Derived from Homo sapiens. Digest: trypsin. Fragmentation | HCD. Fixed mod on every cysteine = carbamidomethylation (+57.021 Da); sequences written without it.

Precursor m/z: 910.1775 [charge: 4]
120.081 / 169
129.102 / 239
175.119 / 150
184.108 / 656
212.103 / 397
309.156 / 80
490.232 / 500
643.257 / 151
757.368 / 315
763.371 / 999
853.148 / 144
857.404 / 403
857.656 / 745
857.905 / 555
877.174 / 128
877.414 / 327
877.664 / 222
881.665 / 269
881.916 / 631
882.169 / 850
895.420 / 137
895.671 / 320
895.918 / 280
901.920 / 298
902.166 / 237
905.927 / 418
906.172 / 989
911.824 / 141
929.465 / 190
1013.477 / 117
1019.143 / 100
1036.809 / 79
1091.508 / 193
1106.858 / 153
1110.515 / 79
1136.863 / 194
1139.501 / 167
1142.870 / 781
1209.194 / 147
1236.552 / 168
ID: NPPGFAFVEFEDPRDAADAVRELDGRTLCGCR (confidence 0.60)
Interpreted peaks: 120.081 is imm(F) | 175.119 is y1 | 184.108 is a2 | 212.103 is b2 | 309.156 is b3 | 490.232 is y8++ | 763.371 is y20+++ | 857.404 is y30++++ | 857.656 is y30++++ isotope | 857.905 is y30++++ 2nd isotope | 881.665 is y31++++ | 881.916 is y31++++ isotope | 882.169 is y31++++ 2nd isotope | 895.420 is b16++ | 895.918 is b16++ isotope | 905.927 is prec-NH3++++ | 906.172 is prec-NH3++++ isotope | 1091.508 is y28+++ | 1110.515 is y29+++ | 1142.870 is y30+++